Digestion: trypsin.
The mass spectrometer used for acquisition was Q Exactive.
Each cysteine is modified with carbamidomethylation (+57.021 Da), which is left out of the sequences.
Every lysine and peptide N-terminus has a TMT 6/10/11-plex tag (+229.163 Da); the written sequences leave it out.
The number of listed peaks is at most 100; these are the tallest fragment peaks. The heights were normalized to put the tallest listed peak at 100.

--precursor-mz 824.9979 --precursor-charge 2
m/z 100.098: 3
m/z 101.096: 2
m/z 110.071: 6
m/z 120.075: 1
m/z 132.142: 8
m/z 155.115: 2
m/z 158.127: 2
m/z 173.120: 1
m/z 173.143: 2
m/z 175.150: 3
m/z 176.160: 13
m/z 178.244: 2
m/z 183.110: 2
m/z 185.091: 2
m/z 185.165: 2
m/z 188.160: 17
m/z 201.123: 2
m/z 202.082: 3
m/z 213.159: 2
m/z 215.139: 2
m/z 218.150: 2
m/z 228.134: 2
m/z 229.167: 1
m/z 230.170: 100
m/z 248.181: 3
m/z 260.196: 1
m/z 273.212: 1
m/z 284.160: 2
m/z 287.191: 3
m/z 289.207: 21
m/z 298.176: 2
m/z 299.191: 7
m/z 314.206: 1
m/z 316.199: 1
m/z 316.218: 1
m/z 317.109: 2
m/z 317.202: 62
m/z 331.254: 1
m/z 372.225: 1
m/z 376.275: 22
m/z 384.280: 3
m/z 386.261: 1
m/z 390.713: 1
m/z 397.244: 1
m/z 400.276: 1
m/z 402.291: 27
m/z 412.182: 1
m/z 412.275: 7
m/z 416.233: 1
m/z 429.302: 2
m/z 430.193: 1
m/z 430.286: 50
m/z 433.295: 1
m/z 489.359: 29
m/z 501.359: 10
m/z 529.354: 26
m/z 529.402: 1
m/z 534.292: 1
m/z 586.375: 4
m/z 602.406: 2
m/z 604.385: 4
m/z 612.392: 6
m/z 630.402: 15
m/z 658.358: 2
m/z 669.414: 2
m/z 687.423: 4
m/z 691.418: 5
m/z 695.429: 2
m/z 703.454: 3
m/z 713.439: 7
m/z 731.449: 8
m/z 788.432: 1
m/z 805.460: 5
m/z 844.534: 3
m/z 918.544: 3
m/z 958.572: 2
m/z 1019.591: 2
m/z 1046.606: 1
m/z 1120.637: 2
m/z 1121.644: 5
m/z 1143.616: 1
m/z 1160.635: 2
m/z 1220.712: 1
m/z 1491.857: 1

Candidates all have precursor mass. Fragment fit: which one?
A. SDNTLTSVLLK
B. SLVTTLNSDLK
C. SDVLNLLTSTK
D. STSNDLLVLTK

B
In terms of matched b and y ions, the counts are 4 for A, 16 for B, 2 for C and 2 for D.

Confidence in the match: 99%
Labelled peaks: 376.275 y1, 489.359 y2, 604.385 y3, 691.418 y4, 805.460 y5, 918.544 y6, 1019.591 y7, 1120.637 y8, 317.202 b1, 430.286 b2, 529.354 b3, 630.402 b4, 731.449 b5, 844.534 b6, 958.572 b7, 1160.635 b9, 586.375 y3-H2O, 788.432 y5-NH3, 412.275 b2-H2O, 612.392 b4-H2O, 713.439 b5-H2O, 1143.616 b9-NH3, 289.207 a1, 402.291 a2, 501.359 a3, 602.406 a4, 703.454 a5, 185.165 internal LV-CO, 201.123 internal VT, 202.082 internal NS, 213.159 internal LV, 215.139 internal TL, 228.134 internal LN, 314.206 internal LVT, 317.109 internal NSD, 430.193 internal LNSD, 230.170 tag ion